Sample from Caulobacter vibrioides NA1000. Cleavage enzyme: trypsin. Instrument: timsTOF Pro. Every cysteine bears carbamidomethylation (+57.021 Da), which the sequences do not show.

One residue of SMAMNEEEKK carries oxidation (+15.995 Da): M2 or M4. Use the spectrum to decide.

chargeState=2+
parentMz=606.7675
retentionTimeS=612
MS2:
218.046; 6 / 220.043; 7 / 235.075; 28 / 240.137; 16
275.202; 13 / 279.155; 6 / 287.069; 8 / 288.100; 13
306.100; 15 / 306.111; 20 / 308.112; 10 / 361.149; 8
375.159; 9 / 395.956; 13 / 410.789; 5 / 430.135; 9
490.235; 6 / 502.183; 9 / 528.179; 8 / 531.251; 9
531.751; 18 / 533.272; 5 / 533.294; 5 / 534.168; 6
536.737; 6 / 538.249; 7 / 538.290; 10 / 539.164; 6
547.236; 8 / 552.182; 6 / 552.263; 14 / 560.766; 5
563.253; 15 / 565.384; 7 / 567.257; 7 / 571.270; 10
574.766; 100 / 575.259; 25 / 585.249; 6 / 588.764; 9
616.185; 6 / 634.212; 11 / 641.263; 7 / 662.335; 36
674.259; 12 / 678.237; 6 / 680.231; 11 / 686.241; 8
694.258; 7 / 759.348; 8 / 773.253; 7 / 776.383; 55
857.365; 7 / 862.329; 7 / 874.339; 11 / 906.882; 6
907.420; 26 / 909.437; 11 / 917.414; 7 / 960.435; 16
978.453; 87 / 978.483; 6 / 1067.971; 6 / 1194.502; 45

A modification at M2 accounts for b2 at 235.075, y7 at 907.420 and y8 at 978.453, whereas one at M4 does not. With the modification at M2, the peptide reads SM[Oxidation]AMNEEEKK.

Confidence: 99%
Interpreted peaks: b2 at 235.08, b3-H2O at 288.10, b3 at 306.11, y9-CH4SO++ at 531.25, y4 at 533.29, b5-NH3 at 534.17, y9++ at 563.25, p-CH4SO++ at 574.77, y5 at 662.34, b6 at 680.23, y6-NH3 at 759.35, y6 at 776.38, y7 at 907.42, y8-H2O at 960.44, y8 at 978.45